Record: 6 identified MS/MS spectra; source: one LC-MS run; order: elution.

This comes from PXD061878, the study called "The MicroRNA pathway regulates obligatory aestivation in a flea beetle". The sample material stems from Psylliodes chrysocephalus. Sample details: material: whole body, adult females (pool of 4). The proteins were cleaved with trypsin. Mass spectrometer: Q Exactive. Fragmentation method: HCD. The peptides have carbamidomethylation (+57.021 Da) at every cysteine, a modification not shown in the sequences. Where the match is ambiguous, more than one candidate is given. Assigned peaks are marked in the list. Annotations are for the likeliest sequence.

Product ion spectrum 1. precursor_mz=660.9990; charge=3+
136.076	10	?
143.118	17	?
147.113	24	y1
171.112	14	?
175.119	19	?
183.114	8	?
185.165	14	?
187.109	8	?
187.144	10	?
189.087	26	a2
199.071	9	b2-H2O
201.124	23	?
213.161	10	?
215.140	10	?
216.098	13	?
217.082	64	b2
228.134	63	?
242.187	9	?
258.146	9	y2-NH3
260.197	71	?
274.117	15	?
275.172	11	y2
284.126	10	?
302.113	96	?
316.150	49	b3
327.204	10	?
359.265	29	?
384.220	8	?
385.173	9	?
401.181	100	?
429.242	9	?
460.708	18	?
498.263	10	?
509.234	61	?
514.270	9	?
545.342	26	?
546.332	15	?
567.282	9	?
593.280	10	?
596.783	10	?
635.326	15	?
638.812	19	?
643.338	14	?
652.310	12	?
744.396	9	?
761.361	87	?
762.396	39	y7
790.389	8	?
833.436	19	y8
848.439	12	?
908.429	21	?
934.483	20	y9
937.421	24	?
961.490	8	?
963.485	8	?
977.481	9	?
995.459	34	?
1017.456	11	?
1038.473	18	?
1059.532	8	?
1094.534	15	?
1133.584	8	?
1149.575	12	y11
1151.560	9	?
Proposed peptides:
1. SEVISESVSQTASEATVQK isolated at M+1: 99%

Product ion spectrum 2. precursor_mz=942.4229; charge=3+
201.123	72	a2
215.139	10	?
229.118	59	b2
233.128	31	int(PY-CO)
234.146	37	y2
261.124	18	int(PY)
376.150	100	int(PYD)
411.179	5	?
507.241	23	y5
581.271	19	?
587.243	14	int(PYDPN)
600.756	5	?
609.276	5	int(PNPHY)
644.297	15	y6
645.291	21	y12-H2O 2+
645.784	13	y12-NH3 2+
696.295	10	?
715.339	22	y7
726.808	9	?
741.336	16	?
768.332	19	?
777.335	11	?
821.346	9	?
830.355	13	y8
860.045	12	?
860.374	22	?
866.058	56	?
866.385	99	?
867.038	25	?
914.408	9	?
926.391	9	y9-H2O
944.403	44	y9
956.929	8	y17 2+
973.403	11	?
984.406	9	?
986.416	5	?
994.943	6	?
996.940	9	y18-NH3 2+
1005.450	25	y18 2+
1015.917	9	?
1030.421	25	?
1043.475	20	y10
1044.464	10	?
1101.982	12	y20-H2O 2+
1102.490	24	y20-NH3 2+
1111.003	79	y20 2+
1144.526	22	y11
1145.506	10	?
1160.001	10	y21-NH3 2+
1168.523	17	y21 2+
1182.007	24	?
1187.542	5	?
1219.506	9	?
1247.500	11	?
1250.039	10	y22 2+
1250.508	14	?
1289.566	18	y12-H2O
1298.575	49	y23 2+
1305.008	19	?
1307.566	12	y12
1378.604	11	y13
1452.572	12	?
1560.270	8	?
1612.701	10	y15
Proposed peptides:
1. VEPYDPNPHYSFAYTVNDAHTGDSK isolated at M+1: 99%

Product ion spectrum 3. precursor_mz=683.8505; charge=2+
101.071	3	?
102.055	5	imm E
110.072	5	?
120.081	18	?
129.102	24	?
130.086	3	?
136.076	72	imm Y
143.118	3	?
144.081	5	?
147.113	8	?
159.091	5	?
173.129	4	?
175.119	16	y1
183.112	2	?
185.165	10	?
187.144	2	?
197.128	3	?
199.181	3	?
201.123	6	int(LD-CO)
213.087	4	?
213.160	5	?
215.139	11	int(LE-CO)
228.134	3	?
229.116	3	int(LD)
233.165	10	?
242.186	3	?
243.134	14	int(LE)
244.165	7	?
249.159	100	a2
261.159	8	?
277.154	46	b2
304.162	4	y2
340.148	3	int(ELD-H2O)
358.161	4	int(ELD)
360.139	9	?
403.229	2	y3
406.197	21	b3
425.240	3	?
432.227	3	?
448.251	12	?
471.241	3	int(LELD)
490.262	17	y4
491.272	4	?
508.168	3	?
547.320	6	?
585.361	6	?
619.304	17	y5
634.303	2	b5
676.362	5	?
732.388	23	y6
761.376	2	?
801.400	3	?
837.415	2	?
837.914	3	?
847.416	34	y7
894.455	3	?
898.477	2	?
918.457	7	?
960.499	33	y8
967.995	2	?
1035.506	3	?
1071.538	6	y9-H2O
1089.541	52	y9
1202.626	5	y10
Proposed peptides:
1. YLELDLESVER isolated at M+1: 99%

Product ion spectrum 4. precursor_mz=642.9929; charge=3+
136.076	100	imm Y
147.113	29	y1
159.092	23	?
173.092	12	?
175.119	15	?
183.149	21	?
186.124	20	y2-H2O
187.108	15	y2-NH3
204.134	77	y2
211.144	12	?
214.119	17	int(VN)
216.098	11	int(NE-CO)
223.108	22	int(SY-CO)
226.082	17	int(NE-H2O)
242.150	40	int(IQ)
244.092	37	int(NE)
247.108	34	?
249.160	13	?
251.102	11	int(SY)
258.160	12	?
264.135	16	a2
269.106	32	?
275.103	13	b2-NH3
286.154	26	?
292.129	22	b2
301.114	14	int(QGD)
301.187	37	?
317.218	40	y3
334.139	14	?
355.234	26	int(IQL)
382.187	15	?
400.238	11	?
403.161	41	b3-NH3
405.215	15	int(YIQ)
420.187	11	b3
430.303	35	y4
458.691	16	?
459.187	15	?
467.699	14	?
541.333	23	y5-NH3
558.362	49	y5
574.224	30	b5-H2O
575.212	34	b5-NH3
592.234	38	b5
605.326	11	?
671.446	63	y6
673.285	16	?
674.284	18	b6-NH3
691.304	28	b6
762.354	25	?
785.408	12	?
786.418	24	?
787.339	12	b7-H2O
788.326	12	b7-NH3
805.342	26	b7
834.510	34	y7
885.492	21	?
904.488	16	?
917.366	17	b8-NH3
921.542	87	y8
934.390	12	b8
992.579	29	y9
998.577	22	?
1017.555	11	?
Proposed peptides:
1. QYQGDVNEASYIQLLGK isolated at M+1: 99%

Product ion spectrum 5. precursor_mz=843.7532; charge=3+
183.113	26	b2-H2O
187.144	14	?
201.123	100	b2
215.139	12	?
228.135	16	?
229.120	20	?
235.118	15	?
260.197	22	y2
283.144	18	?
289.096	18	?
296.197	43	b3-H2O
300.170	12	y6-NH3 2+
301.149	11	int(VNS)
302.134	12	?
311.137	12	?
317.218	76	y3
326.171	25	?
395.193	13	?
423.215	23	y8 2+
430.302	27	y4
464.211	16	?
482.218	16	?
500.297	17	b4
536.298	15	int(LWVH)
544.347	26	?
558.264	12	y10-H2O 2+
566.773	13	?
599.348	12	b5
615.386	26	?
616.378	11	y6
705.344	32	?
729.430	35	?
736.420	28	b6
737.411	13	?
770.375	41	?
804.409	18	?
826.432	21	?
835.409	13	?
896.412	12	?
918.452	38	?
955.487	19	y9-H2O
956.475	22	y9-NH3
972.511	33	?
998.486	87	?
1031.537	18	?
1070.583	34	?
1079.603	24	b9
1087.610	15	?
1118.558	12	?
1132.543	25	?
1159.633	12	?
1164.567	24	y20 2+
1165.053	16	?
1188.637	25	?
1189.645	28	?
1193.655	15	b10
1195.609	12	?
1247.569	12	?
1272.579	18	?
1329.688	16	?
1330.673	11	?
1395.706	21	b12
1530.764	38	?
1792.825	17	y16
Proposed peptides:
1. VTLWVHPFVNSDCQDNADIGLK isolated at M+1: 90%

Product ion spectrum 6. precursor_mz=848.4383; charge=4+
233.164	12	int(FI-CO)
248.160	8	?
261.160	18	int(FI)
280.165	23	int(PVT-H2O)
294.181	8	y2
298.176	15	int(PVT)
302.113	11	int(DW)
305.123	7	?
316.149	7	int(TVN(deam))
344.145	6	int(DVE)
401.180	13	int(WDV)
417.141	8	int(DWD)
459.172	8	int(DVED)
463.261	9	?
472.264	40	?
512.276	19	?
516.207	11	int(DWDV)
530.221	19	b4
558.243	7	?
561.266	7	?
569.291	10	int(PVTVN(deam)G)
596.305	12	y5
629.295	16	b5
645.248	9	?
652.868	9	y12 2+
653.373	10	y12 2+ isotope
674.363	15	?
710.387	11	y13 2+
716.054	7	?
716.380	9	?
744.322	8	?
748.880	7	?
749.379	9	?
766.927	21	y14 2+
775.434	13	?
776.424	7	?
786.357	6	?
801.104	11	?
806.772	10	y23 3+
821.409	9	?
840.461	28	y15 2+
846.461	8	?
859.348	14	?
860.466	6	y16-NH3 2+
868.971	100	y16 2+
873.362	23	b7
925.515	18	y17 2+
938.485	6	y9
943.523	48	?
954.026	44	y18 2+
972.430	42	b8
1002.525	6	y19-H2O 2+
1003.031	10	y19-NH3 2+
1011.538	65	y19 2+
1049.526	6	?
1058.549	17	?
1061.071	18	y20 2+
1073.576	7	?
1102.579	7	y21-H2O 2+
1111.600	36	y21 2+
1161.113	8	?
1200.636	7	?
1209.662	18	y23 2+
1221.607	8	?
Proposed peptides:
1. IDWDVEDVPVTVN(deam)GLGFIDRPLAATVSNTFK isolated at M+1: 90%